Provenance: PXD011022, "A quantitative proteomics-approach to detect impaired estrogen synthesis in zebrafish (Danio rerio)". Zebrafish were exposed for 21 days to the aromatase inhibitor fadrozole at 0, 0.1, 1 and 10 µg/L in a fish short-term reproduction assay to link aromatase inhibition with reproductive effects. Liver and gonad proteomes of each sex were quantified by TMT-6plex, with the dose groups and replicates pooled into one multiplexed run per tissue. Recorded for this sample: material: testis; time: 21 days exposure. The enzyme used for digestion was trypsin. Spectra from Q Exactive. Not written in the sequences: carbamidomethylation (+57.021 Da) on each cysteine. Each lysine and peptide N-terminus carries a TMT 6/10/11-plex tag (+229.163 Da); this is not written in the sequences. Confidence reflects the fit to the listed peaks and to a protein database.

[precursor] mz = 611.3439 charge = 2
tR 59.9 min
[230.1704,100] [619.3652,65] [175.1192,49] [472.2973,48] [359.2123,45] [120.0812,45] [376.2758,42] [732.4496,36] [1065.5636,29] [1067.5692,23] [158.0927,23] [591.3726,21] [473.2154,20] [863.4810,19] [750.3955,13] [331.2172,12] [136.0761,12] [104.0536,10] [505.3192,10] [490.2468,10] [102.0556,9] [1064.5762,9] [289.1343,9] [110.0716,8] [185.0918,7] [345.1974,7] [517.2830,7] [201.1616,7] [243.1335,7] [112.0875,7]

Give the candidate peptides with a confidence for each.
  ELFLPSMR (98%)

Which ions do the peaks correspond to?
y1: 175.1192
y4: 490.2468
y6: 750.3955
y7: 863.4810
b1: 359.2123
b2: 472.2973
b3: 619.3652
b4: 732.4496
y1-NH3: 158.0927
y2-NH3: 289.1343
y4-NH3: 473.2154
a1: 331.2172
a3: 591.3726
internal PS: 185.0918
E immonium: 102.0556
M immonium: 104.0536
R-NH3 immonium: 112.0875
F immonium: 120.0812
intact tag: 230.1704

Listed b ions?
b1, b2, b3 and b4.

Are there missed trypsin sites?
None present.

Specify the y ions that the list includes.
y1, y4, y6 and y7.

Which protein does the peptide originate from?
Guanine nucleotide exchange factor MSS4 isoform X1 (rabif, A0AC58GQ54), residues 63 to 70.